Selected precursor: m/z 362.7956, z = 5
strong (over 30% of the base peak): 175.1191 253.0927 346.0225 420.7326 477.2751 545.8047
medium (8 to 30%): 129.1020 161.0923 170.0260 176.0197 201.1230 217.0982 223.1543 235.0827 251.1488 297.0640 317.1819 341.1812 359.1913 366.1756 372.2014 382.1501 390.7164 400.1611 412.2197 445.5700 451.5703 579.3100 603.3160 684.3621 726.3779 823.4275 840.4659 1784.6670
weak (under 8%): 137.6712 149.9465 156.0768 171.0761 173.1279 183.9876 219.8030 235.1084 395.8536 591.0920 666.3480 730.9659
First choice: ISTGVFDHLPFQHRR [very high, 99%]
Molecular formula: C82H124N26O21
Mass error: -1.0 ppm
Backbone bonds with an ion: 9 of 14
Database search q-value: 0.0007
Precursor neutral mass: 1808.942 Da
Annotated peaks:
173.1279	a(2)+
175.1191	y(1)+
201.1230	b(2)+
223.1543	int(HL-CO)
251.1488	int(HL)
253.0927	int(DH)
341.1812	b(4)-H2O+
359.1913	b(4)+
366.1756	int(DHL)
372.2014	y(5)++
400.1611	int(FDH)
412.2197	y(6)-NH3++
420.7326	y(6)++
451.5703	y(10)+++
477.2751	y(7)++
545.8047	y(8)++
579.3100	y(4)-NH3+
603.3160	y(9)++
666.3480	int(PFQHR)
726.3779	y(11)++
823.4275	y(6)-NH3+
840.4659	y(6)+

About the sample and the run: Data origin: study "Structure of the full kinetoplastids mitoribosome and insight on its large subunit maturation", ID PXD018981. Organisms in this study: Leishmania tarentolae and Trypanosoma cruzi cruzi. Proteins were subjected to digestion with trypsin. Instrument used: Q Exactive.